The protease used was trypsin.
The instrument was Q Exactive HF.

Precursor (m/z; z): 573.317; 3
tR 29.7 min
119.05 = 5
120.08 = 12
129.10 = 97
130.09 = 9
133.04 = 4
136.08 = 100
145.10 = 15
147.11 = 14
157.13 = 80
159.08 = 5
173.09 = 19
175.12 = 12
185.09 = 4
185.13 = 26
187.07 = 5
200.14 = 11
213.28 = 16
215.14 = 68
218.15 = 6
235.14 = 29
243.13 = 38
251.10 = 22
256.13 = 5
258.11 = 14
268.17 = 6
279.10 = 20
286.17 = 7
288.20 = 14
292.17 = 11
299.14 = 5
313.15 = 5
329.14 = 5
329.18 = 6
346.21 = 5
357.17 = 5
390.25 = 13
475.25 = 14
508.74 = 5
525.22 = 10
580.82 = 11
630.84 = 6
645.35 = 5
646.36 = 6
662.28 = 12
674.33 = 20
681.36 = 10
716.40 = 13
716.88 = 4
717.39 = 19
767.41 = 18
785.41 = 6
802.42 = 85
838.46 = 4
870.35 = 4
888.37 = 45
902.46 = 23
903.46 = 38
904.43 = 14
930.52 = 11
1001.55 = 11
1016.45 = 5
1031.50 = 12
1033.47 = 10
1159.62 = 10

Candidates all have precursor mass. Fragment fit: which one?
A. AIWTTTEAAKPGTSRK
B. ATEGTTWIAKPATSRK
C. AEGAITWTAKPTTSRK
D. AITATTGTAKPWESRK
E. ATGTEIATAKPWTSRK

AITATTGTAKPWESRK, labeled D. Matches among the b and y ions: 4 for A, 3 for B, 4 for C, 13 for D and 3 for E.

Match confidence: high
What each peak is: 129.10: y1-18; 130.09: y1-17; 147.11: y1; 157.13: a2; 185.13: b2; 268.17: b3-18; 286.17: b3; 390.25: y3; 630.84: y11^2+; 681.36: y12^2+; 716.88: y13^2+; 717.39: b8; 767.41: y14^2+; 802.42: y6; 930.52: y7; 1001.55: y8; 1159.62: y10
Likely also present: IEGEAAVEQAK (2+, m/z 572.80): 218.15: y2; 243.13: b2; 346.21: y3; 475.25: y4; 645.35: y6; 716.40: y7; 902.46: y9; 1031.50: y10